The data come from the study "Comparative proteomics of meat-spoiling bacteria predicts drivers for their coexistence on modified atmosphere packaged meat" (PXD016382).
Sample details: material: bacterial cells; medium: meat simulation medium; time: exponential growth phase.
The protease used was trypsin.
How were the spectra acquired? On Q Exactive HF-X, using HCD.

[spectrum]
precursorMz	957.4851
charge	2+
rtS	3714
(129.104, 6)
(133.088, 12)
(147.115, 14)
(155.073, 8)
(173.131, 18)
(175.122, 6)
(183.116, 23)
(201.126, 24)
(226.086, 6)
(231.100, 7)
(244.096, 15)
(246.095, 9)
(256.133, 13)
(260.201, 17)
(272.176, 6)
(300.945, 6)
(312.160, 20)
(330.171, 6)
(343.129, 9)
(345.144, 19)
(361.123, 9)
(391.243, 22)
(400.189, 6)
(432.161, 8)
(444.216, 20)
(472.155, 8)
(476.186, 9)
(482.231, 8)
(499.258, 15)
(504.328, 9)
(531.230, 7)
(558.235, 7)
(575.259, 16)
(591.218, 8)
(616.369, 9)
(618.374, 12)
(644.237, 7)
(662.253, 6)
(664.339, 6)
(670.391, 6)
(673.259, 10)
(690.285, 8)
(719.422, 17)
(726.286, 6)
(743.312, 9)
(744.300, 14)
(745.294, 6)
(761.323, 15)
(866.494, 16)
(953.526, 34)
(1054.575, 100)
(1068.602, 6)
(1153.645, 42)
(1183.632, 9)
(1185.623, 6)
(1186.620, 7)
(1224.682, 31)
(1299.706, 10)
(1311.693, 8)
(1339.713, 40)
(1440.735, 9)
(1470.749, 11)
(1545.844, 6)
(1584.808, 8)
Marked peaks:
- 129.10: y1-H2O
- 147.12: y1
- 173.13: a2
- 183.12: b2-H2O
- 201.13: b2
- 226.09: int. EN-H2O
- 231.10: int. TE
- 244.10: int. EN
- 246.10: int. NM
- 260.20: y2
- 312.16: b3-H2O
- 330.17: b3
- 345.14: int. TEN
- 361.12: int. NMD
- 391.24: y3
- 432.16: int. NMDA
- 444.22: b4
- 476.19: int. TENM
- 504.33: y4
- 558.24: b5-NH3
- 575.26: b5
- 618.37: y5
- 673.26: b6-NH3
- 690.29: b6
- 719.42: y6
- 743.31: b7-H2O
- 744.30: b7-NH3
- 761.32: b7
- 866.49: y7
- 953.53: y8
- 1054.58: y9
- 1153.65: y10
- 1224.68: y11
- 1339.71: y12
- 1470.75: y13
- 1584.81: y14
Ranking: {"VTENMDAVTSFTNLMLK": 0.99}
Mods: none
Elemental formula: C82H136N20O28S2
Calculated mass: 1912.9274 Da
Mass error: +14.7 ppm
Backbone bonds with an ion: 15 of 16
Protein match: GntR family transcriptional regulator (BTBSAS_10168, A0A1D2KX73)
Location: 78-94
Order not shown by the fragments: V1-T2